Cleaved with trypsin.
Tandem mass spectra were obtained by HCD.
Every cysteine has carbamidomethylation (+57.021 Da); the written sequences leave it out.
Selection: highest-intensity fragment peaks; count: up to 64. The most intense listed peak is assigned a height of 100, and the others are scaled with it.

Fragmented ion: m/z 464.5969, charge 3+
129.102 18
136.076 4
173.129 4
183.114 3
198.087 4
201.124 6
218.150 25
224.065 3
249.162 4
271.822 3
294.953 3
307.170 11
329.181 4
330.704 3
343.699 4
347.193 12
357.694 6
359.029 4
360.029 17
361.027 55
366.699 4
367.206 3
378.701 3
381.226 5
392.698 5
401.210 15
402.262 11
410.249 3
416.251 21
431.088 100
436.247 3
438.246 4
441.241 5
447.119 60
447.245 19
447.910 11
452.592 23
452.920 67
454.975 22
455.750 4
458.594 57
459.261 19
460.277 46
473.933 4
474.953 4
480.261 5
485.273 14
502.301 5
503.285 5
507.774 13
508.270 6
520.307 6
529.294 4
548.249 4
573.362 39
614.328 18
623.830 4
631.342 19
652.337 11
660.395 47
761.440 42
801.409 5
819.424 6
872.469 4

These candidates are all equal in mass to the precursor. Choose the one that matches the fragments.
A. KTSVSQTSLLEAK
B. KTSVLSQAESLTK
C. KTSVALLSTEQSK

A fits best. Series b and y, matched ions: 13 for A, 1 for B and 1 for C.

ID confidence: confident
Peaks accounted for: prec-H2O+++ at 458.59; y6 at 660.40; y4 at 460.28; y7 at 761.44; y5 at 573.36; y2 at 218.15; b4 at 416.25; b6 at 631.34; y1-H2O at 129.10; b12-H2O++ at 614.33; b8-H2O++ at 401.21; b5-H2O at 485.27; y3 at 347.19; b6-H2O++ at 307.17; y2-NH3 at 201.12; b8 at 819.42; b7-H2O++ at 357.69; b8-H2O at 801.41; b5 at 503.29; y9-NH3++ at 480.26; y7++ at 381.23; y12-NH3++ at 623.83; y3-H2O at 329.18; b7++ at 366.70; y8-NH3 at 872.47; y8-H2O++ at 436.25; y6++ at 330.70